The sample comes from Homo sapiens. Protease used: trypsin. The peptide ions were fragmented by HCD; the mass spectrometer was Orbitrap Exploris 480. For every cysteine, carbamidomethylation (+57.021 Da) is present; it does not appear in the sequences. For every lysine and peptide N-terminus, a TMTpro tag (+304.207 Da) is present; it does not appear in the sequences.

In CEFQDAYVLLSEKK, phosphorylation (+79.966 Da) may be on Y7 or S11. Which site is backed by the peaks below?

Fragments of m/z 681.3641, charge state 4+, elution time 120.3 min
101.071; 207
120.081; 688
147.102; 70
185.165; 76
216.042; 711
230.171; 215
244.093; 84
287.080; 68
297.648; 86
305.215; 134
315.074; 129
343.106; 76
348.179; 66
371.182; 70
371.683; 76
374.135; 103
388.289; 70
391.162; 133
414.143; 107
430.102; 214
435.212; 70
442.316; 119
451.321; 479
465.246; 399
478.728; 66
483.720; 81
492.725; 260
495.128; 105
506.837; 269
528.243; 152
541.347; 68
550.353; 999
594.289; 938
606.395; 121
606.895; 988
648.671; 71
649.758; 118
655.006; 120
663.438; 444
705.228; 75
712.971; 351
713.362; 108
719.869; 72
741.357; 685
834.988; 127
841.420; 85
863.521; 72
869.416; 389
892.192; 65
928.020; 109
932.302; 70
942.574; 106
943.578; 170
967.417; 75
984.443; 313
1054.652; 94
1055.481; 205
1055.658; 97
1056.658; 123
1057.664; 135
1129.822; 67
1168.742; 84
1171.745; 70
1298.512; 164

Checked against y4²⁺ at 550.353, y5²⁺ at 606.895 and y6²⁺ at 663.438: Y7 fits, no fit for S11. Site assignment: Y7 (CEFQDAY[Phospho]VLLSEKK).

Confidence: 0.99
Fragment assignments: y4²⁺ at 550.353, y5²⁺ at 606.895, b2 at 594.289, immonium Y(ph) at 216.042, immonium F at 120.081, b3 at 741.357, y1 at 451.321, y6²⁺ at 663.438, b1 at 465.246, b4 at 869.416, y7²⁺ at 712.971, b5 at 984.443, y3²⁺ at 506.837, internal-DAY[Phospho] at 430.102, immonium Q at 101.071, b6 at 1055.481, b7 at 1298.512, intact tag at 305.215, internal-FQD at 391.162, internal-AY[Phospho] at 315.074, y2²⁺ at 442.316, a3 at 713.362, internal-AY[Phospho]V at 414.143, a4 at 841.420, internal-QD at 244.093, internal-Y[Phospho]V at 343.106, b5-NH3 at 967.417, internal-AY[Phospho]-CO at 287.080, y4-H2O²⁺ at 541.347